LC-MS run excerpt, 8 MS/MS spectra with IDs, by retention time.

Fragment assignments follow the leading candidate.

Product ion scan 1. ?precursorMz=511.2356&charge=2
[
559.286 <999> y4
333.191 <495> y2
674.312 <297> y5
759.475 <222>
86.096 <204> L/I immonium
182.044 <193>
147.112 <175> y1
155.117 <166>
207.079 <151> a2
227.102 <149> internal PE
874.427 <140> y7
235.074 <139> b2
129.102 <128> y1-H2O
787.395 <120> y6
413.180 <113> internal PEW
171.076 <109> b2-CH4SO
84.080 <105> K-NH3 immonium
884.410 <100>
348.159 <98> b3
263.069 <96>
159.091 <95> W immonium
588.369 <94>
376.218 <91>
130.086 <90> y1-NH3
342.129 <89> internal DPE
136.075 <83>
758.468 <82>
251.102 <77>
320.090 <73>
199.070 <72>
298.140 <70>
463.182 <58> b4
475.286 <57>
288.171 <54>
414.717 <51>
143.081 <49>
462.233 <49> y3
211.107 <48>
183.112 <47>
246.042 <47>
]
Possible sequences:
  M(+15.99)SIDPEWK [high]
Elemental formula: C45H68N10O15S
Error: -1.9 ppm
Bond coverage: 7 of 7
Termini: one end was not made by the enzyme
Order not shown by the fragments: none

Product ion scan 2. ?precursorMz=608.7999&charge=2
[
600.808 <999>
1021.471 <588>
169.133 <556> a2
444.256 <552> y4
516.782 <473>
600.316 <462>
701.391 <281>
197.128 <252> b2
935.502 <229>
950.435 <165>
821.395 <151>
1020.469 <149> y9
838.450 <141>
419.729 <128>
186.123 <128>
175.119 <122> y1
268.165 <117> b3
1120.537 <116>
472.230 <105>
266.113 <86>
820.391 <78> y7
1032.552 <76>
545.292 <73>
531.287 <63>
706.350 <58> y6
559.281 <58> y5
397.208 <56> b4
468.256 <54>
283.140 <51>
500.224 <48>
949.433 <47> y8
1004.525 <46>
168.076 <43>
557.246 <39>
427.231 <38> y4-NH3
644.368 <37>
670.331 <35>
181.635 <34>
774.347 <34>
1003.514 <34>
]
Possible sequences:
  PVAENFDPTAR [high]
Elemental formula: C53H81N15O18
Error: -2.6 ppm
Bond coverage: 7 of 10
Protein match: Ribulose bisphosphate carboxylase/oxygenase activase, chloroplastic (RCA, P10896)
Taxon: Arabidopsis thaliana
Termini: one end was not made by the enzyme
Order not shown by the fragments: P1-V2, P8-A10

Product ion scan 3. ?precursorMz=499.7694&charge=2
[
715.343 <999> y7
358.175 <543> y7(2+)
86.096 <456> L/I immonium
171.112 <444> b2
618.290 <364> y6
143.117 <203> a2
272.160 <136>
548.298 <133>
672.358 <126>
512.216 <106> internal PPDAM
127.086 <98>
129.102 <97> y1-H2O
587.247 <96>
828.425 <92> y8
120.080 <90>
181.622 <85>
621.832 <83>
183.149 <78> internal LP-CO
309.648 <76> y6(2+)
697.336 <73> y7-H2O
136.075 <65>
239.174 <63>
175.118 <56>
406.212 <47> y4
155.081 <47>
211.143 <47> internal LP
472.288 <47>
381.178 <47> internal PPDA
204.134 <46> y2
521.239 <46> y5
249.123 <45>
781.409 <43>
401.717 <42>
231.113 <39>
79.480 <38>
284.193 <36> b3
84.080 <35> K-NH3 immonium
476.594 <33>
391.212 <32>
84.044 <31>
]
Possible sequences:
  VALPPDAMGK [high]
Elemental formula: C44H75N11O13S
Error: -2.4 ppm
Bond coverage: 6 of 9
Termini: one end was not made by the enzyme
Order not shown by the fragments: V1-A2, A7-M8, G9-K10

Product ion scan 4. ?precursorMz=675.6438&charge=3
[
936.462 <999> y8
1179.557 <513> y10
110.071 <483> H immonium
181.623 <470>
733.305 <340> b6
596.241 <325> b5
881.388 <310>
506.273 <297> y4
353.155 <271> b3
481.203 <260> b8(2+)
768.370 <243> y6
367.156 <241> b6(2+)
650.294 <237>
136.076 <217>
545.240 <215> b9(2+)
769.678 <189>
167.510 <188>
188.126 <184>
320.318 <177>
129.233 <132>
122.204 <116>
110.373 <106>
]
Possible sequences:
  HTNDQHLDQPAFDTVMR [high]
Elemental formula: C85H129N27O29S
Error: -3.7 ppm
Bond coverage: 8 of 16
Protein match: Guanosine nucleotide diphosphate dissociation inhibitor 2 (GDI2, O24653)
Taxon: Arabidopsis thaliana
Termini: one end was not made by the enzyme
Order not shown by the fragments: H1-N3, D4-Q5, P10-A11, F12-D13, T14-R17

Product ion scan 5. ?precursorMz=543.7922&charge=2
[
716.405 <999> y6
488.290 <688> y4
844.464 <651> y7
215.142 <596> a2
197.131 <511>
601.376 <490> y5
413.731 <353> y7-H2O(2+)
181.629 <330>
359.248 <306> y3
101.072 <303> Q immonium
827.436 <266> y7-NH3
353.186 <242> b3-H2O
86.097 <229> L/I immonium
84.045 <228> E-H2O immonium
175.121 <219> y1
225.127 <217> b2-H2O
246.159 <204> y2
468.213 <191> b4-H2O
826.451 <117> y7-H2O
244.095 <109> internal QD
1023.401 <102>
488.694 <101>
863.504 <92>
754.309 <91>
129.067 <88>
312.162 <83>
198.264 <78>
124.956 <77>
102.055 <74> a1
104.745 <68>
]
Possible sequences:
  ELQDIELAR [high]
Elemental formula: C46H79N13O17
Error: -1.7 ppm
Bond coverage: 7 of 8
Termini: one end was not made by the enzyme
Order not shown by the fragments: E1-L2

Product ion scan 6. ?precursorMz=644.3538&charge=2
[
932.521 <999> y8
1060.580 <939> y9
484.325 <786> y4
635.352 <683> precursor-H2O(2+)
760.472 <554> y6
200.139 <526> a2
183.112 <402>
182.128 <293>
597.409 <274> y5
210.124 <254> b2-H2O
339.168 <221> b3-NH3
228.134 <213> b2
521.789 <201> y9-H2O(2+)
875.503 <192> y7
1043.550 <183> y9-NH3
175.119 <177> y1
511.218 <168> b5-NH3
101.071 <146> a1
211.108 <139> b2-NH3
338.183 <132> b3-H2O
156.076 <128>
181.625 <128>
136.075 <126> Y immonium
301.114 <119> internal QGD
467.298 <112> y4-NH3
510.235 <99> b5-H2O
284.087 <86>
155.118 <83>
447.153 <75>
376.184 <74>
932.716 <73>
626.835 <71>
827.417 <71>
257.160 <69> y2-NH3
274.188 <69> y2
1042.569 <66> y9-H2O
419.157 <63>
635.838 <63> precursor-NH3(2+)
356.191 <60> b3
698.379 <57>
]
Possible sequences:
  QVQGDYLPIVR [high]
Elemental formula: C58H94N16O17
Error: -4.1 ppm
Bond coverage: 8 of 10
Termini: one end was not made by the enzyme
Order not shown by the fragments: Q1-V2, P8-I9

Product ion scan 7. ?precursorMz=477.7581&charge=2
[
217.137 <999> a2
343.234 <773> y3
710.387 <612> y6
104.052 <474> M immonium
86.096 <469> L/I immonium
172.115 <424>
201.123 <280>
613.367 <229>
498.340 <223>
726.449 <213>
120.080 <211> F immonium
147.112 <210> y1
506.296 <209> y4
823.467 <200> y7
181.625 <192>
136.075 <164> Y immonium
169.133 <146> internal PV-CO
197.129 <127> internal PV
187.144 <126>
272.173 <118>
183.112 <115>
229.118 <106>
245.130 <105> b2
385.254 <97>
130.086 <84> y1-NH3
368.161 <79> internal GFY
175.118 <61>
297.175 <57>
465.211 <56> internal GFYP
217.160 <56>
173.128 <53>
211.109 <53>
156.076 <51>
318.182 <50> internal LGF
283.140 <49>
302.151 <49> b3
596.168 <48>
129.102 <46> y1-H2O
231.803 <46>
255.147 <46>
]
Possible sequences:
  MLGFYPVK [high]
Elemental formula: C47H71N9O10S
Error: -2.9 ppm
Bond coverage: 6 of 7
Termini: one end was not made by the enzyme
Order not shown by the fragments: P6-V7

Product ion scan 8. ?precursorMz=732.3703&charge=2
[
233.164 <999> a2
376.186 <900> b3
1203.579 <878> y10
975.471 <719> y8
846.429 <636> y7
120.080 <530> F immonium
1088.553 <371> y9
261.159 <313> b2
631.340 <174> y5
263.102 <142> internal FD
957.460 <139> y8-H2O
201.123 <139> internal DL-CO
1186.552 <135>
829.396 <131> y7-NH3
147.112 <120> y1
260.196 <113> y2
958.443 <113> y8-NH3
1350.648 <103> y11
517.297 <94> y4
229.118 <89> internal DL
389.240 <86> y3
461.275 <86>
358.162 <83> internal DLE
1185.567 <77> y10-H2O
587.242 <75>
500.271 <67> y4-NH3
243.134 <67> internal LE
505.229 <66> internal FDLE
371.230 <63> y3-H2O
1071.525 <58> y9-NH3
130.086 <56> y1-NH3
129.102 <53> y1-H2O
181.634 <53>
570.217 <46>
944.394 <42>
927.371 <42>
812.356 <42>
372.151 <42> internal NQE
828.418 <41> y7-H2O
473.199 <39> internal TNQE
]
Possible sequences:
  LFDLENTNQELK [high]
Elemental formula: C64H102N16O23
Error: -3.0 ppm
Bond coverage: 10 of 11
Termini: one end was not made by the enzyme
Order not shown by the fragments: N6-T7

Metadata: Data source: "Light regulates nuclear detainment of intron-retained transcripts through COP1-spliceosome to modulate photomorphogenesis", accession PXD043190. Sample organism: Arabidopsis thaliana. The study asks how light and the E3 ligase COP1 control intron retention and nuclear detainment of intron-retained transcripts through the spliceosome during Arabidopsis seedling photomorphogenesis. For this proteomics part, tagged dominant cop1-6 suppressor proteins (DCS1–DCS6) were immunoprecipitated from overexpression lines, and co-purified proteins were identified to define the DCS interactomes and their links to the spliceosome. Recorded for this sample: genotype: DCS2 overexpression (YFP tag); treatment: immunoprecipitation bait DCS2 (YFP tag). The protease here was trypsin. Acquisition: HCD on Orbitrap Fusion.